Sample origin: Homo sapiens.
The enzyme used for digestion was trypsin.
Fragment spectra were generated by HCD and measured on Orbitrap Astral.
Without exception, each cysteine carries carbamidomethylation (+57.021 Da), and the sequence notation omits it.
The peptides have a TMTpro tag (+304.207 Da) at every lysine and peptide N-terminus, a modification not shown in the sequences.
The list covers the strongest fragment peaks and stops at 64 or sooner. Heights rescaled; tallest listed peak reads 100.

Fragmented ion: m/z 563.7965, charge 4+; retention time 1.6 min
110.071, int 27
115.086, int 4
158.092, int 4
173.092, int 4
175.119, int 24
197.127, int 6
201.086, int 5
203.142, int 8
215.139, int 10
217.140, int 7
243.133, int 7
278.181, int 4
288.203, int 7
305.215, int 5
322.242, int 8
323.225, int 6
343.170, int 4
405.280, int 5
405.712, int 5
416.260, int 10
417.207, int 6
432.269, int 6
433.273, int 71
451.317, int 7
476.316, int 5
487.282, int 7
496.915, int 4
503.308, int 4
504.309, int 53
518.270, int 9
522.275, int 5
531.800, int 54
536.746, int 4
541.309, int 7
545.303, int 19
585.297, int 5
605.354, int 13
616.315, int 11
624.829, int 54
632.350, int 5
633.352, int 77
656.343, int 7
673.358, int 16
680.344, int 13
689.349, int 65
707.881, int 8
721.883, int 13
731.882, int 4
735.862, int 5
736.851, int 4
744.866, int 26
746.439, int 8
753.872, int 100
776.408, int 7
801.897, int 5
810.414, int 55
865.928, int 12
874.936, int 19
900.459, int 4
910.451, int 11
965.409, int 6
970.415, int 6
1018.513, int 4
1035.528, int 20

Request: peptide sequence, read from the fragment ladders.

Since the precursor at m/z 563.7965 has charge 4+, its neutral mass is 2251.157 Da.

We read the y series from the C-terminus, starting from water plus a proton (19.018):
y1 175.119: +156.101 = R
y2 288.203: +113.084 = L/I
y3 416.260: +128.057 = Q
y4 545.303: +129.043 = E
y5 673.358: +128.055 = Q
y6 810.414: +137.056 = H
y8 1035.528: +225.114 = a gap that could be P + Q
Final y -> MH+: 1216.64 = residues left unassigned

b series, reading in from the N-terminus, initial value a proton (1.007):
b1 433.273: +432.266 = Q with the terminal +304.21
b2 504.309: +71.036 = A
b3 633.352: +129.043 = E
b4 746.439: +113.087 = L/I

From b 746.439, y 1035.528 and the neutral mass: 471.20 = residues left unassigned

Putting the steps together: QAEL[gap 471.20][gap 225.114]HQEQLR. This is not a full sequence. I and L are not distinguished.

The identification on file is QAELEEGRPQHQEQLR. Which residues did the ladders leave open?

The gap of 471.20 is EEGR, calculated 471.208.
The gap of 225.114 is PQ, calculated 225.111.
Peptide mass: 2251.163 Da (calculated).

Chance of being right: 99%
Peaks accounted for:
175.12  y1
288.20  y2
416.26  y3
545.30  y4
673.36  y5
810.41  y6
405.71  y6^2
1035.53  y8
518.27  y8^2
624.83  y10^2
689.35  y11^2
753.87  y12^2
874.94  y14^2
910.45  y15^2
433.27  b1
504.31  b2
633.35  b3
746.44  b4
721.88  b10^2
158.09  y1-NH3
656.34  y5-NH3
1018.51  y8-NH3
680.34  y11-H2O^2
744.87  y12-H2O^2
801.90  y13-NH3^2
865.93  y14-H2O^2
487.28  b2-NH3
616.32  b3-NH3
405.28  a1
476.32  a2
605.35  a3
173.09  internal AE-CO
201.09  internal AE
215.14  internal EL-CO
243.13  internal EL
343.17  internal EGR
110.07  imm H
305.22  intact tag